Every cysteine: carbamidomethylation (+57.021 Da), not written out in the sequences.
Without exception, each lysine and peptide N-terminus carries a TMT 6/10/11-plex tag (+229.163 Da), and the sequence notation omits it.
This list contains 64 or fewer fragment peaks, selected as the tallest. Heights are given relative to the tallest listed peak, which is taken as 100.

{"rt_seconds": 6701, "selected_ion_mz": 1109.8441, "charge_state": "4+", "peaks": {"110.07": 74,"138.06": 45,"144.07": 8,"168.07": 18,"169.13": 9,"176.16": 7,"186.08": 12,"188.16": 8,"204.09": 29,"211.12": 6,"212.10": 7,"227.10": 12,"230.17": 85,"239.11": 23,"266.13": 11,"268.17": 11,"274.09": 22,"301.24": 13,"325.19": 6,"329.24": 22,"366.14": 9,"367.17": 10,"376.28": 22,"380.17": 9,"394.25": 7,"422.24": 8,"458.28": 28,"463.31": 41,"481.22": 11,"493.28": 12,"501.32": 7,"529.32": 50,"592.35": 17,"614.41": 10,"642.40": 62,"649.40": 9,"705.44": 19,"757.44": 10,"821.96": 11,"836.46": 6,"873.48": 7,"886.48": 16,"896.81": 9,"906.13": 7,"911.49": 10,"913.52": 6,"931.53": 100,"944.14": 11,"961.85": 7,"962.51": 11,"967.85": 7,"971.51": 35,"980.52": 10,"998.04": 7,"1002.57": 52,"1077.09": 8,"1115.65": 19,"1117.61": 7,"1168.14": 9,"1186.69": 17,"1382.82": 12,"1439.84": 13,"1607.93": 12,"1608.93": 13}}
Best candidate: VEAIPNSKSEEETS[+79.9663]PLVTHQNPAGPVAIAPELESK
Estimated confidence: 80%
Competing matches: VEAIPNSKSEEETSPLVT[+79.9663]HQNPAGPVAIAPELESK, 10%; VEAIPNSKSEEET[+79.9663]SPLVTHQNPAGPVAIAPELESK, 10%
The site of the modification is ambiguous.
From protein: Neutral amino acid transporter A (Slc1a4, O35874) | Protein positions: 494-528 | Organism: Mus musculus | Neutral mass: 4435.347 Da
Fragment matches (top candidate): 110.07 immonium H; 211.12 TH-28 internal; 212.10 PN internal; 227.10 PE internal; 230.17 cleaved tag; 239.11 TH internal; 266.13 HQ internal; 268.17 PVA internal; 301.24 a1; 325.19 IPN internal; 329.24 b1; 367.17 THQ internal; 376.28 y1; 380.17 HQN internal; 422.24 PAGPV internal; 458.28 b2; 463.31 y2; 481.22 THQN internal; 493.28 y7-17^2; 501.32 a3; 529.32 b3; 592.35 y3; 614.41 a4; 642.40 b4; 649.40 b8^2; 705.44 y4; 757.44 b10^2; 821.96 b11^2; 886.48 b12^2; 913.52 y6-18; 931.53 y6; 971.51 b14-98^2; 1002.57 y7; 1115.65 y8; 1186.69 y9; 1382.82 y11; 1439.84 y12; 1607.93 y14; 1608.93 y14 isotope

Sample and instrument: Species sampled: Mus musculus. Sample conditions: method: TMT labelled, phosphopeptide enrichment, LC-MS/MS. Proteins were subjected to digestion with trypsin. Peptides were fragmented with HCD.